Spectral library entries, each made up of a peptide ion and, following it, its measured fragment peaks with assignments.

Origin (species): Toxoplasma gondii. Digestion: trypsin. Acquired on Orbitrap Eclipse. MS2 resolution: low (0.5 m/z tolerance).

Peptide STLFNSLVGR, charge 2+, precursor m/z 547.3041
(84.0,187)
(86.1,999) "imm(L/I)"
(110.1,115)
(120.0,372) "imm(F)"
(129.1,245)
(130.1,116)
(136.2,126)
(143.1,155)
(155.1,115)
(161.1,142) "a2"
(175.1,140) "y1"
(199.2,149)
(200.2,532)
(201.2,135)
(227.2,287)
(228.2,133)
(232.2,125) "y2"
(233.2,177)
(272.1,125)
(284.1,234) "b3-H2O"
(345.2,125)
(371.2,115)
(378.7,241)
(435.3,113)
(526.6,140)
(530.3,109)
(531.3,340) "y5"
(553.4,135)
(572.5,118)
(645.4,415) "y6"
(646.4,293)
(707.6,133)
(756.5,382)
(784.5,470)
(785.5,243)
(792.5,401) "y7"
(793.6,309)
(897.6,255)
(905.6,250) "y8"
(906.6,139) "y8 13C"
Certainty: confident